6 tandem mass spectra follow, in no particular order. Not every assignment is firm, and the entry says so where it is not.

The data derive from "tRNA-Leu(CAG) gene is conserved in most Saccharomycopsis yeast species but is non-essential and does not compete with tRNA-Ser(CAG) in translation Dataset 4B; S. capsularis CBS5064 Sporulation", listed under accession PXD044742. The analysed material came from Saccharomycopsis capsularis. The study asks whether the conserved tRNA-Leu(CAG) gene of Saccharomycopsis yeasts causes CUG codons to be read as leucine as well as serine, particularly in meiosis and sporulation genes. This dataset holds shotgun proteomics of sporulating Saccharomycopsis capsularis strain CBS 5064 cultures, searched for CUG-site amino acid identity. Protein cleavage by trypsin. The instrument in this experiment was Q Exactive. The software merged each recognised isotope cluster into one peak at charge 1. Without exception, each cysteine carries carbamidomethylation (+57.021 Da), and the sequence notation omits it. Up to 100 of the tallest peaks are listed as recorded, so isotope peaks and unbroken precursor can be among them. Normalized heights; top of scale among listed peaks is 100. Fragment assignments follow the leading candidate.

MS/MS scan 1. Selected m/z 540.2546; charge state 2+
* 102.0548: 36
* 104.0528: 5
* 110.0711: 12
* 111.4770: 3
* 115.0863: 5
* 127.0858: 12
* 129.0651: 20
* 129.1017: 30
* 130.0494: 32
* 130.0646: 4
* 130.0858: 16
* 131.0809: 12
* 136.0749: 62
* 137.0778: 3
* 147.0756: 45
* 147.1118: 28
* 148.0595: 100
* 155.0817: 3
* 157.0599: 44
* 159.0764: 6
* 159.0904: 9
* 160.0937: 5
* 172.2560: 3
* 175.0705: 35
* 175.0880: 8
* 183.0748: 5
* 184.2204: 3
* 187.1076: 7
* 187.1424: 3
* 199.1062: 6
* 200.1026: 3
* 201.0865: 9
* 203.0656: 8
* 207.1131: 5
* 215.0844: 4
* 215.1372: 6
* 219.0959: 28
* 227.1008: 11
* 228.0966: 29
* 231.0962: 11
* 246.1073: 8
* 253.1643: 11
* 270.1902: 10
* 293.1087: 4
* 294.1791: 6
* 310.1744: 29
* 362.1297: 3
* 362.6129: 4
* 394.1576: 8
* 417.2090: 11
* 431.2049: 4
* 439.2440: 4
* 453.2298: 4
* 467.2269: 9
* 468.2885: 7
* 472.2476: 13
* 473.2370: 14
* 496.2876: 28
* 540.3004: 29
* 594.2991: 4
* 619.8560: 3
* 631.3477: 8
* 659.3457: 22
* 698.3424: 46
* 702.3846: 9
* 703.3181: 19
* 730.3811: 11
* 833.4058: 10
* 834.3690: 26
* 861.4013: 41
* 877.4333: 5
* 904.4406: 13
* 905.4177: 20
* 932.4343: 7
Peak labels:
immonium E 102.05
y1-H2O 130.05
immonium Y 136.07
immonium Y isotope 137.08
y1 148.06
a2 175.07
y2-H2O 201.09
b2 203.07
y2 219.10
b7 2+ 431.20
b4 472.25
internal LRPE 496.29
b6 698.34
a7 833.41
b7 861.40
y7 877.43
a8 904.44
b8 932.43
Candidates:
1. SDLRPEYAE (0.70)

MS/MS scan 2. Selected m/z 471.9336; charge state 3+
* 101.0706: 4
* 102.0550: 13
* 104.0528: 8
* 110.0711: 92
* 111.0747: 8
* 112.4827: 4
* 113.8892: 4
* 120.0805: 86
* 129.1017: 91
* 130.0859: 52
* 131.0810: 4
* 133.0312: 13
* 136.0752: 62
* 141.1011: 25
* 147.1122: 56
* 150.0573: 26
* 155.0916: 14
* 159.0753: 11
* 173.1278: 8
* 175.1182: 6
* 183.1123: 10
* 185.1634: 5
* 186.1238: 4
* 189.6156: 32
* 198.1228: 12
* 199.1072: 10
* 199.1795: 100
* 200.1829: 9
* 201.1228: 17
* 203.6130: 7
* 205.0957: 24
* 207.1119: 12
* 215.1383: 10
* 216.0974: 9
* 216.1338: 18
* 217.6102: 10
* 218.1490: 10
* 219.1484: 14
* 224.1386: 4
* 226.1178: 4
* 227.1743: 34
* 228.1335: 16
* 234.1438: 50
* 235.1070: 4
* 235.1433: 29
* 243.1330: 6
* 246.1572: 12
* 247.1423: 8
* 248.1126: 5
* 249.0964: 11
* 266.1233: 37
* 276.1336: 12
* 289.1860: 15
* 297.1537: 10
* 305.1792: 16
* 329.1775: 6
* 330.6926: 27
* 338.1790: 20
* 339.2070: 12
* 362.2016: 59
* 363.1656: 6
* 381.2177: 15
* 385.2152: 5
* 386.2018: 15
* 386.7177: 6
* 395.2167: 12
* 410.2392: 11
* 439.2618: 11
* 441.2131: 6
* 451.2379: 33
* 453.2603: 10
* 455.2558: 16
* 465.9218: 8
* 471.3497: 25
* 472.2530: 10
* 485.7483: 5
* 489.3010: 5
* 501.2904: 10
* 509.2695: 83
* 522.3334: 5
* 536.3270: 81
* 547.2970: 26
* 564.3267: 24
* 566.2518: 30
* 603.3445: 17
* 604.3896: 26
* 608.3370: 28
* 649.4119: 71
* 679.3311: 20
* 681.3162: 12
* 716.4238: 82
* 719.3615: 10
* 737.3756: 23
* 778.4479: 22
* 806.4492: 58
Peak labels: no assignments
Candidates: no peptide assigned

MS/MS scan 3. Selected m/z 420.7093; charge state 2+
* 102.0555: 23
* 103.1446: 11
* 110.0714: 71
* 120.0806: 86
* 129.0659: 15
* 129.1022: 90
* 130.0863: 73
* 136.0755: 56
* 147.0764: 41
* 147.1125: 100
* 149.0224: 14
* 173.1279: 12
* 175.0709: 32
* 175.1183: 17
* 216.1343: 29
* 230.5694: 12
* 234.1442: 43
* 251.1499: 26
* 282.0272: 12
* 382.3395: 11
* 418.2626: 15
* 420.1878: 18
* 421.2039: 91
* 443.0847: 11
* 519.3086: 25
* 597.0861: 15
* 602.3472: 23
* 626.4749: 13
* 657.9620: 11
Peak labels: no assignments
Candidates: unknown

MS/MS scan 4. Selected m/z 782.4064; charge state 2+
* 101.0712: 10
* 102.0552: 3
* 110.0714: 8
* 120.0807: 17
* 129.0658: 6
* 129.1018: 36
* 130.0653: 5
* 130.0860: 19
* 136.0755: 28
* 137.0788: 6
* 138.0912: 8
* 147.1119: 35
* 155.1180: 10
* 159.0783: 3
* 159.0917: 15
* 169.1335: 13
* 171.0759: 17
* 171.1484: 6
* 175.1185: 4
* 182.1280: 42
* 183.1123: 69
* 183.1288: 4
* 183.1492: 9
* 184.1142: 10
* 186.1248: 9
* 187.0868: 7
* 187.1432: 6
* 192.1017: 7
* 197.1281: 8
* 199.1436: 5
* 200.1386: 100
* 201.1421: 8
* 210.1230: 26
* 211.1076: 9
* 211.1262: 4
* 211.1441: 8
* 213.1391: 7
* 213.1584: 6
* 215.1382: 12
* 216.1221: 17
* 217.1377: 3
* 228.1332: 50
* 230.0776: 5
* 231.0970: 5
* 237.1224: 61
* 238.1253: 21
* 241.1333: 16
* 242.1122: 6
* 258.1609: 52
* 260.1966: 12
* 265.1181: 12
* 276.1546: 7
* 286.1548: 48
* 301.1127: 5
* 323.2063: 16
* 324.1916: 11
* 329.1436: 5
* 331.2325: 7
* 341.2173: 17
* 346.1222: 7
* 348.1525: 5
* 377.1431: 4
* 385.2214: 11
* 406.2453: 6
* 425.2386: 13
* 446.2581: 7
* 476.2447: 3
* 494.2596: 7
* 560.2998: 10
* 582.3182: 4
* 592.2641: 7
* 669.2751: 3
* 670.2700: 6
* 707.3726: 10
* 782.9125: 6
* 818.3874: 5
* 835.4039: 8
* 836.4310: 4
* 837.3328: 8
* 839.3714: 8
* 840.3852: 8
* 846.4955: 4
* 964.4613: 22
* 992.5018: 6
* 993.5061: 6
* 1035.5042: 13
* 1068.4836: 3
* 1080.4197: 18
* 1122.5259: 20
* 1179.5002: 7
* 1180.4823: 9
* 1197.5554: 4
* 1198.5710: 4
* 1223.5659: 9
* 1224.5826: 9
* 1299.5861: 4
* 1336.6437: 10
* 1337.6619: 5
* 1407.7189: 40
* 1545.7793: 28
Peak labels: no assignments
Candidates: no confident match

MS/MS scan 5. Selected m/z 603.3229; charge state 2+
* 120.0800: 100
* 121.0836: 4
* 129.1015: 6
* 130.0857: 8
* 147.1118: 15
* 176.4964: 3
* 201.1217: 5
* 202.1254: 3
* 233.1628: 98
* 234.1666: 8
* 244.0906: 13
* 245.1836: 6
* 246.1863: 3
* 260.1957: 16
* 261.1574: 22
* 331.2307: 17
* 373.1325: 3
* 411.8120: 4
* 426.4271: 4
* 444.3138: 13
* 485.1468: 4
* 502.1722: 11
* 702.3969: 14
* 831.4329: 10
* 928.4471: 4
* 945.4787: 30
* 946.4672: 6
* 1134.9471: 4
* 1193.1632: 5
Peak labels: no assignments
Candidates: no reliable match

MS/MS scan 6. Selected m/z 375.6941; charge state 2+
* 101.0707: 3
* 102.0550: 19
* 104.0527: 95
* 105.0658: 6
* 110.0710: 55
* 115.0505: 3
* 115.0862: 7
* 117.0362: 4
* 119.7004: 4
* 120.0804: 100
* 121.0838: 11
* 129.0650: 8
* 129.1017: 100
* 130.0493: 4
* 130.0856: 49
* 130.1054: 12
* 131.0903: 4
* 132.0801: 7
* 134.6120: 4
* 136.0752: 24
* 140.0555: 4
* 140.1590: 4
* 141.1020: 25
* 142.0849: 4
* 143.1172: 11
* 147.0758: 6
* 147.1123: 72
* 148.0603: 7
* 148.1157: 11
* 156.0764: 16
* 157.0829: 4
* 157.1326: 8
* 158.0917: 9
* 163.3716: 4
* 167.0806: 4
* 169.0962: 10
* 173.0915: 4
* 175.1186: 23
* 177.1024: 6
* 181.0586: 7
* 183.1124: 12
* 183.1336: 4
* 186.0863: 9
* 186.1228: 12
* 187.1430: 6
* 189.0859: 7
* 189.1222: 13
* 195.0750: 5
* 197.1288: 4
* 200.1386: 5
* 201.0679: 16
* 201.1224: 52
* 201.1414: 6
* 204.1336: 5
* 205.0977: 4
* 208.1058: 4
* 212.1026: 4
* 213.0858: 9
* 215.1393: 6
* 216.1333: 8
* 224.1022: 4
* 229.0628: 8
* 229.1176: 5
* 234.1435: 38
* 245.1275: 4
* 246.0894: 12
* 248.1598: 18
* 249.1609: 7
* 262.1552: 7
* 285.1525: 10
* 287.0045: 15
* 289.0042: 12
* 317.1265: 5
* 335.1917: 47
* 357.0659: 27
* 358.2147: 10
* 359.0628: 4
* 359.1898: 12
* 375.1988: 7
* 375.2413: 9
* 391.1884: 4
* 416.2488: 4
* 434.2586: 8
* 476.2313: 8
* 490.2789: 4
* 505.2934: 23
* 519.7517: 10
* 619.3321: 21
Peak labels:
immonium M 104.05
y1-H2O 129.10
y1-NH3 130.09
y1-H2O isotope 130.11
y1-NH3 isotope 131.09
y1 147.11
y1 isotope 148.12
y2-H2O 216.13
b2-NH3 229.06
y2 234.14
b2 246.09
internal NAV 285.15
b3 317.13
y3 335.19
internal AVTS 359.19
y4-H2O 416.25
y4 434.26
y5 505.29
y6 619.33
Candidates:
1. MNAVTSK (0.90)
Chemical formula: C30H55N9O11S
Matched intensity: 42%
Bonds covered: 6 of 6
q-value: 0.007
From protein: Eukaryotic translation initiation factor 3 subunit C (NIP1, A0AAV5QDJ2)
Order not fixed by the main ion series: none